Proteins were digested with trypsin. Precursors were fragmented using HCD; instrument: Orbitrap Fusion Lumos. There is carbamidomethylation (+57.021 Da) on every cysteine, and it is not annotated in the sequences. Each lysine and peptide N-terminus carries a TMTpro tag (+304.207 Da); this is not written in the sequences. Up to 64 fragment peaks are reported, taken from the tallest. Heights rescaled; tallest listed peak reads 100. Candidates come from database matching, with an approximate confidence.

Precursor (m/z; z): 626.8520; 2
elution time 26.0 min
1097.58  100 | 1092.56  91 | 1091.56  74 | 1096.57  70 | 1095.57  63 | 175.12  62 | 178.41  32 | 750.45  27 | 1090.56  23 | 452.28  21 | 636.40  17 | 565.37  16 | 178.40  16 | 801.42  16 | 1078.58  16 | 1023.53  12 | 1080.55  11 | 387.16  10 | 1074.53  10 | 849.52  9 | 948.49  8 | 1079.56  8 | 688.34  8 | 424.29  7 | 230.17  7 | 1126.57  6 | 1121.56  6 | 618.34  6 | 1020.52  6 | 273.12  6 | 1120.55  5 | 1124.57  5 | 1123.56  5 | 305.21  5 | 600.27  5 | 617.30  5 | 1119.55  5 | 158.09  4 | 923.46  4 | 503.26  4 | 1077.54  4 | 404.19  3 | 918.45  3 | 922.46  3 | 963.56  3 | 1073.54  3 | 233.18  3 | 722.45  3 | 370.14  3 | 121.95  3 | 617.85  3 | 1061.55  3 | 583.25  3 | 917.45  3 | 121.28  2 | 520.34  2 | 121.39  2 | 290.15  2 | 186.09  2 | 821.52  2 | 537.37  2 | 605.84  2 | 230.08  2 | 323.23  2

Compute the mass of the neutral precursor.
The neutral mass is 1251.689 Da, from (m/z − 1.00728) × 2.

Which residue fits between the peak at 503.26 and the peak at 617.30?
A difference of 114.04 is observed; it matches asparagine (N), residue mass 114.04.

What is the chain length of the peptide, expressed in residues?
The peptide has 8 residues.

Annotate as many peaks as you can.
175.12 y1; 750.45 b4; 452.28 b1; 636.40 b3; 565.37 b2; 801.42 y7; 1078.58 b7; 387.16 y3-NH3; 849.52 b5; 688.34 y6; 424.29 a1; 618.34 precursor-NH3++; 273.12 y2-NH3; 305.21 intact tag; 600.27 y5-NH3; 617.30 y5; 158.09 y1-NH3; 503.26 y4; 404.19 y3; 963.56 b6; 722.45 a4; 617.85 precursor-H2O++; 1061.55 b7-NH3; 290.15 y2; 821.52 a5; 537.37 a2

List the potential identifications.
- FLANVNDR, 99%

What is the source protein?
High affinity cationic amino acid transporter 1 (SLC7A1, P30825), residues 374 to 381.

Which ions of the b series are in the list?
b1, b2, b3, b4, b5, b6 and b7.